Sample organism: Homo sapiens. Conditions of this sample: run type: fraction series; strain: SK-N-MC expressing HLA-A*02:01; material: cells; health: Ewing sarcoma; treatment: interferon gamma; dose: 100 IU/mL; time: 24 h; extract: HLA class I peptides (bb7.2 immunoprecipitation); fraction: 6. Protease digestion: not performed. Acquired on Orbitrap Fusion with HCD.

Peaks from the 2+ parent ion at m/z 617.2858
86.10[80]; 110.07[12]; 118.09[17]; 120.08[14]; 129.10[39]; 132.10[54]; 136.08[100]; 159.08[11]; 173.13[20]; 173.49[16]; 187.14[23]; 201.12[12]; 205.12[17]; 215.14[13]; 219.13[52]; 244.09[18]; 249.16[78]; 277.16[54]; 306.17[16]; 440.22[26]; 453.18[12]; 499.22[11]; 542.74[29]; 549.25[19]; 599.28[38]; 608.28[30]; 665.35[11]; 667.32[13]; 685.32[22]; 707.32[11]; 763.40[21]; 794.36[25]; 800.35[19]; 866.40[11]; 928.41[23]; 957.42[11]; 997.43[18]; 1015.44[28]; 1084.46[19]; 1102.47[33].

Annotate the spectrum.
132.10: y1
219.13: y2
306.17: y3
549.25: y5
707.32: y7
794.36: y8
957.42: y9
277.16: b2
440.22: b3
685.32: b6
800.35: b7
928.41: b8
1015.44: b9
1102.47: b10
201.12: y2-18
997.43: b9-18
1084.46: b10-18
249.16: a2
608.28: precursor-18^2+
159.08: internal SA
244.09: internal DQ
86.10: immonium L/I
136.08: immonium Y

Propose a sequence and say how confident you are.
YLYSSADQSSL
Estimated probability: 99%

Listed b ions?
b2, b3, b6, b7, b8, b9 and b10.

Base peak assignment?
m/z 136.08: immonium Y, the immonium ion of tyrosine.

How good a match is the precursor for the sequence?
Computed m/z 617.2853, giving +0.8 ppm error.